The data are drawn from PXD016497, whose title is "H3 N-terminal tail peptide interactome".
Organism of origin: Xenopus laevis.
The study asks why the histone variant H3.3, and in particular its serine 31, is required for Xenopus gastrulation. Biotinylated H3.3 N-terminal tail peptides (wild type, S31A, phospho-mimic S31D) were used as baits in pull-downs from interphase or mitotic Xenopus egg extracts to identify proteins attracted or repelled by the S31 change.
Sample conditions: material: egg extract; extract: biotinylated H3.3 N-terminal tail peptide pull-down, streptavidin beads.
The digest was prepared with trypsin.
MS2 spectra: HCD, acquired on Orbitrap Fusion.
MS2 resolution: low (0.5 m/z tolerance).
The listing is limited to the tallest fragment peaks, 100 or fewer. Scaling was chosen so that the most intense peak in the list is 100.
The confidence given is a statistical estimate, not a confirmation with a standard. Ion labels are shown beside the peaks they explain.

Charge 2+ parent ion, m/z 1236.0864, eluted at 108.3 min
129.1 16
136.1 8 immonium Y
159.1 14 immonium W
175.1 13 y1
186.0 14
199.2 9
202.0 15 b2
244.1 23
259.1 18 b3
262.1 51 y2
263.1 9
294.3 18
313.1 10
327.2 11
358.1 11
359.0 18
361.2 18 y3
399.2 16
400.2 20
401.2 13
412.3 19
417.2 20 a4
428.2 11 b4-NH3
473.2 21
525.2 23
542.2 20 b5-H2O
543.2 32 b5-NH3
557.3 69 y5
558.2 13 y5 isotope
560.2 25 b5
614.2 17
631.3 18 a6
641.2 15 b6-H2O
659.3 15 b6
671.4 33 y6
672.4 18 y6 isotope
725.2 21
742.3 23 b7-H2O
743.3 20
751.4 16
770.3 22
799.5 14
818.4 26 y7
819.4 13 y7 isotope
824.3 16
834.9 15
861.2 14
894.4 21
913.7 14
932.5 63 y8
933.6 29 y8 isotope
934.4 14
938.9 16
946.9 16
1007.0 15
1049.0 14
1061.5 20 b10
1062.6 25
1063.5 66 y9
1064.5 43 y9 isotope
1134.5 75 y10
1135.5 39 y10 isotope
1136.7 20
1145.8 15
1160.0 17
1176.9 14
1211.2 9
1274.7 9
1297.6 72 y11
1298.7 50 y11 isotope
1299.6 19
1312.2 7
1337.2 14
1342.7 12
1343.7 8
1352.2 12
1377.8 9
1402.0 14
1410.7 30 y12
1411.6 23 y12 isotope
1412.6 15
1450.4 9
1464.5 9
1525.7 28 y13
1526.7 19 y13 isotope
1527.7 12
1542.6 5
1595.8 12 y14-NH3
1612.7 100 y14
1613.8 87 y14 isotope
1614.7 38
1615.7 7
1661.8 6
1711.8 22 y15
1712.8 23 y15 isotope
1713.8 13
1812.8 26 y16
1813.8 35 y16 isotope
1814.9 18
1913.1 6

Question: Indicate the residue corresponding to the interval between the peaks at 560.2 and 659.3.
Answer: The gap comes to 99.1. The residue that fits is valine (V), residue mass 99.1.

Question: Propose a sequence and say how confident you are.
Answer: SNGWDVTVSDLYAMNFNPVVSR, probability 0.99